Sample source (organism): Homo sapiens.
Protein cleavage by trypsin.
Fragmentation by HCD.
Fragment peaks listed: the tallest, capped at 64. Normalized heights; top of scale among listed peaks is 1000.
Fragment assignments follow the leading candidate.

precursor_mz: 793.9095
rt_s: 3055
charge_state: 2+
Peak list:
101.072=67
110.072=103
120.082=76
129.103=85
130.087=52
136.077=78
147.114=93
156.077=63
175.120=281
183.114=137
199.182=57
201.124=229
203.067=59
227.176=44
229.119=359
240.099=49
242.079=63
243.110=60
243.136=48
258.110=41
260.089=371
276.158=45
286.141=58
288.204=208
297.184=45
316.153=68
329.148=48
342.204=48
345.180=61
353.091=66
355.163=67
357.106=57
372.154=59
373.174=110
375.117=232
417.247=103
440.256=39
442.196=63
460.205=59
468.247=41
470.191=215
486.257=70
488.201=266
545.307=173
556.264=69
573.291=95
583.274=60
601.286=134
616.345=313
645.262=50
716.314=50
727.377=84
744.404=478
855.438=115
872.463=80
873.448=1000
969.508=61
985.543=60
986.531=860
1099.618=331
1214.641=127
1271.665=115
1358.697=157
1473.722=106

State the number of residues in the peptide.
14 residues.

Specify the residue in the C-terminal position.
R (arginine).

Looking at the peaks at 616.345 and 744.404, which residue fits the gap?
Gap: 128.059 | Match: glutamine (Q) | Residue mass: 128.059

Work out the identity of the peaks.
y(1) 175.12; y(2) 288.20; y(3) 417.25; y(4) 545.31; y(5) 616.35; y(6) 744.40; y(7) 873.45; y(8) 986.53; y(9) 1099.62; y(10) 1214.64; y(11) 1271.67; y(12) 1358.70; y(13) 1473.72; b(2) 229.12; b(3) 316.15; b(4) 373.17; b(5) 488.20; b(6) 601.29; y(6)-NH3 727.38; y(7)-H2O 855.44; y(8)-NH3 969.51; b(4)-H2O 355.16; b(5)-H2O 470.19; b(6)-H2O 583.27; a(2) 201.12; a(4) 345.18; a(5) 460.21; a(6) 573.29; int. LL-CO 199.18; int. DS 203.07; int. LL 227.18; int. DSG-H2O 242.08; int. LQ[Deamidated] 243.14; int. Q[Deamidated]Q 258.11; int. DSG 260.09; int. GDL 286.14; int. Q[Deamidated]QA 329.15; int. DLL 342.20; int. DSGD 375.12; Q immonium 101.07

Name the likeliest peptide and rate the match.
- LDSGDLLQ[Deamidated]QAQEIR, probability 98%